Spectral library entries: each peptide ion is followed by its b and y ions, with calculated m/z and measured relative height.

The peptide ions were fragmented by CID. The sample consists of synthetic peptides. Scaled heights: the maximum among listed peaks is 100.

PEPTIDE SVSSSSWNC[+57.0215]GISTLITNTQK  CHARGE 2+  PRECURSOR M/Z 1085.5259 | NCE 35
376.219 7 y(3)
448.204 2 b(5)
490.262 9 y(4)
535.236 2 b(6)
559.824 1 y(10)(2+)
588.335 2 y(11)(2+)
591.310 66 y(5)
668.350 4 y(12)(2+)
704.394 39 y(6)
721.315 2 b(7)
725.372 3 y(13)(2+)
817.478 31 y(7)
818.412 18 y(14)(2+)
835.358 4 b(8)
905.444 10 y(16)(2+)
918.525 18 y(8)
948.960 7 y(17)(2+)
992.476 41 y(18)(2+)
995.389 11 b(9)
1005.557 100 y(9)
1052.410 5 b(10)
1118.642 9 y(10)
1165.494 19 b(11)
1175.663 34 y(11)
1252.526 4 b(12)
1335.694 34 y(12)
1353.574 4 b(13)
1449.737 38 y(13)
1466.658 11 b(14)
1579.742 20 b(15)
1635.816 10 y(14)
1680.790 2 b(16)
1722.848 6 y(15)
1794.833 4 b(17)
1809.880 1 y(16)
1895.880 2 b(18)
1896.912 3 y(17)

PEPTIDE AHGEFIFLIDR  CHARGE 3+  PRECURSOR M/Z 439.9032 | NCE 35
175.119 3 y(1)
198.087 1 b(4)(2+)
202.119 2 y(3)(2+)
209.103 1 b(2)
258.661 24 y(4)(2+)
266.125 1 b(3)
271.622 1 b(5)(2+)
290.146 16 y(2)
328.164 28 b(6)(2+)
332.195 92 y(5)(2+)
388.737 4 y(6)(2+)
395.167 2 b(4)
401.698 79 b(7)(2+)
403.230 88 y(3)
458.240 100 b(8)(2+)
462.271 1 y(7)(2+)
514.782 20 b(9)(2+)
516.314 59 y(4)
526.792 1 y(8)(2+)
542.236 10 b(5)
555.303 1 y(9)(2+)
572.295 1 b(10)(2+)
623.833 1 y(10)(2+)
655.320 52 b(6)
663.382 36 y(5)
776.466 1 y(6)
802.388 28 b(7)
915.472 3 b(8)

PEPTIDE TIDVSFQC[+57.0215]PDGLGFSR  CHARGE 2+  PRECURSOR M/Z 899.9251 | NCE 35
262.151 2 y(2)
330.166 8 b(3)
409.219 4 y(3)
429.234 6 b(4)
466.241 28 y(4)
504.732 1 y(9)(2+)
516.266 5 b(5)
568.761 2 y(10)(2+)
579.325 4 y(5)
636.346 16 y(6)
642.296 3 y(11)(2+)
663.335 7 b(6)
685.812 8 y(12)(2+)
735.346 15 y(13)(2+)
751.373 4 y(7)
791.393 17 b(7)
792.859 17 y(14)(2+)
848.426 100 y(8)
849.401 6 y(15)(2+)
951.424 30 b(8)
1008.457 89 y(9)
1048.477 2 b(9)
1136.515 41 y(10)
1163.504 9 b(10)
1220.525 3 b(11)
1283.584 32 y(11)
1333.609 18 b(12)
1370.616 52 y(12)
1390.631 4 b(13)
1469.684 3 y(13)
1537.699 7 b(14)
1584.711 6 y(14)
1624.731 5 b(15)

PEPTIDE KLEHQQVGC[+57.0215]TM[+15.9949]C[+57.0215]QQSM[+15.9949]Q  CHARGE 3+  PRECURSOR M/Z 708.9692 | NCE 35
242.186 1 b(2)
254.648 1 b(4)(2+)
294.112 5 y(2)
318.677 1 b(5)(2+)
371.229 1 b(3)
381.144 6 y(3)
382.706 4 b(6)(2+)
432.240 22 b(7)(2+)
460.751 4 b(8)(2+)
508.288 3 b(4)
509.202 4 y(4)
540.766 16 b(9)(2+)
591.290 7 b(10)(2+)
636.346 3 b(5)
637.261 2 y(5)
664.808 17 b(11)(2+)
744.823 7 b(12)(2+)
764.405 3 b(6)
797.292 5 y(6)
808.853 20 b(13)(2+)
863.473 5 b(7)
872.882 55 b(14)(2+)
877.839 1 y(14)(2+)
916.398 36 b(15)(2+)
920.495 1 b(8)
942.361 2 y(15)(2+)
944.327 5 y(7)
989.916 100 b(16)(2+)
998.903 1 y(16)(2+)
1045.375 7 y(8)
1080.526 1 b(9)
1181.573 1 b(10)
1205.405 1 y(9)
1262.427 9 y(10)
1328.609 1 b(11)
1361.495 1 y(11)
1488.639 1 b(12)
1489.554 1 y(12)
1616.698 1 b(13)
1617.612 1 y(13)

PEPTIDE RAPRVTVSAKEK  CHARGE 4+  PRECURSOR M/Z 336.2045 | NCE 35
114.576 1 b(2)(2+)
135.422 1 y(3)(3+)
147.113 10 y(1)
159.101 3 y(4)(3+)
161.105 1 b(4)(3+)
163.103 1 b(3)(2+)
188.111 1 y(5)(3+)
194.127 7 b(5)(3+)
202.629 4 y(3)(2+)
227.810 21 b(6)(3+)
238.147 9 y(4)(2+)
241.153 21 b(4)(2+)
260.833 2 b(7)(3+)
276.155 15 y(2)
281.663 30 y(5)(2+)
287.840 1 y(8)(3+)
289.843 9 b(8)(3+)
290.688 12 b(5)(2+)
313.523 1 b(9)(3+)
325.198 8 b(3)
339.873 1 y(9)(3+)
341.211 45 b(6)(2+)
356.221 1 b(10)(3+)
372.224 3 y(10)(3+)
381.721 4 y(7)(2+)
390.746 100 b(7)(2+)
395.903 4 y(11)(3+)
399.235 85 b(11)(3+)
404.250 25 y(3)
431.256 3 y(8)(2+)
434.262 52 b(8)(2+)
469.780 66 b(9)(2+)
475.287 21 y(4)
481.299 1 b(4)
509.306 1 y(9)(2+)
533.828 25 b(10)(2+)
557.833 6 y(10)(2+)
562.320 24 y(5)
593.351 1 y(11)(2+)
598.349 1 b(11)(2+)
661.388 1 y(6)
762.436 1 y(7)

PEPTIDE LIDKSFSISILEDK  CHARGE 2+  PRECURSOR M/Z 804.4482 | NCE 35
227.175 2 b(2)
262.140 11 y(2)
342.202 7 b(3)
391.182 8 y(3)
396.219 1 b(7)(2+)
409.237 1 y(7)(2+)
470.297 11 b(4)
496.277 1 b(9)(2+)
504.266 22 y(4)
526.287 1 y(9)(2+)
557.329 15 b(5)
609.361 2 b(11)(2+)
617.350 10 y(5)
633.851 35 y(11)(2+)
691.364 87 y(12)(2+)
704.383 54 y(6)
704.398 54 b(6)
731.395 7 b(13)(2+)
747.906 8 y(13)(2+)
791.430 9 b(7)
817.467 15 y(7)
904.499 56 y(8)
904.514 56 b(8)
991.546 7 b(9)
1051.567 54 y(9)
1104.630 16 b(10)
1138.599 100 y(10)
1217.714 8 b(11)
1266.694 8 y(11)
1346.757 13 b(12)
1381.721 20 y(12)
1461.784 10 b(13)

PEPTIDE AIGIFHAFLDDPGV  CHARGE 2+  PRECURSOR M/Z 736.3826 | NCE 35
242.150 1 b(3)
272.160 50 y(3)
355.234 2 b(4)
387.187 23 y(4)
429.237 1 b(8)(2+)
485.735 1 y(9)(2+)
485.779 1 b(9)(2+)
502.214 7 y(5)
502.302 7 b(5)
543.293 1 b(10)(2+)
559.269 1 y(10)(2+)
600.806 6 b(11)(2+)
615.298 21 y(6)
639.361 4 b(6)
644.322 8 y(12)(2+)
649.332 10 b(12)(2+)
677.843 36 b(13)(2+)
710.398 6 b(7)
762.367 4 y(7)
833.404 2 y(8)
857.467 33 b(8)
970.463 41 y(9)
970.551 41 b(9)
1085.578 46 b(10)
1117.531 10 y(10)
1200.605 100 b(11)
1230.615 1 y(11)
1287.637 6 y(12)
1297.658 1 b(12)
1354.679 1 b(13)